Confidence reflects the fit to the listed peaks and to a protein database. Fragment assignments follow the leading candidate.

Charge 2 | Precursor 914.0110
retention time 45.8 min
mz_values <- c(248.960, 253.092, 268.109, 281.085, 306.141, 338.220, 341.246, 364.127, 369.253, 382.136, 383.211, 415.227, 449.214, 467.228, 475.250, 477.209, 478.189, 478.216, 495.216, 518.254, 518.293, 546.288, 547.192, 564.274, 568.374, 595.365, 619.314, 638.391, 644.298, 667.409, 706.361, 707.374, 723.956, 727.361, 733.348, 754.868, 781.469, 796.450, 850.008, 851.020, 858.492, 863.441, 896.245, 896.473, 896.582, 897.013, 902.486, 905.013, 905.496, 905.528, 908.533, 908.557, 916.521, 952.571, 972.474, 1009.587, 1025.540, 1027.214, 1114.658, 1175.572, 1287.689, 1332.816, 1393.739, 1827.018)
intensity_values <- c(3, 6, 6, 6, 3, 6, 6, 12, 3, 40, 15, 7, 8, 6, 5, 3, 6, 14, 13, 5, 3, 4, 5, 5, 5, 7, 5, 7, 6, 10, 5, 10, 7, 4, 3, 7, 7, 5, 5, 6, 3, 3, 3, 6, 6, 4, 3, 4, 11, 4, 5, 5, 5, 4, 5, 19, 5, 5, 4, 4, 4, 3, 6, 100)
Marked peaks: 383.211 = y3 +AHR, 595.365 = y5 +LV, 908.533 = y8 +IAE, 1009.587 = y9 +T, 1332.816 = y12 +PLL, 382.136 = b3 +EHD, 495.216 = b4 +L, 707.374 = y6-NH3, 364.127 = b3-H2O, 477.209 = b4-H2O, 467.228 = a4, 905.013 = prec-H2O++, 905.496 = prec-NH3++, 1827.018 = prec
Proposed peptide: EHDLPLLTIAELVAHR
How sure: 0.90
PTMs: none | Monoisotopic mass: 1826.0050 Da | Precursor error: +1.3 ppm | Intensity explained: 49% | Cleavages seen: 6 of 15 | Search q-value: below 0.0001 | Protein: Multifunctional fusion protein (ribA, A0A0H3C6U2) | Protein positions: 182-197 | Precursor neutral mass: 1826.007 Da | Order not shown by the fragments: E1-D3, P5-L7, I9-E11, L12-V13, A14-R16

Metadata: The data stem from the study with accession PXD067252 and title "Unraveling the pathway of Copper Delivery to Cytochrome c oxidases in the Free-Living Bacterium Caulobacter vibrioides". Sample: Caulobacter vibrioides NA1000. Conditions of this sample: strain: NA1000; material: whole cells. Digestion was done with trypsin. The instrument used was timsTOF Pro.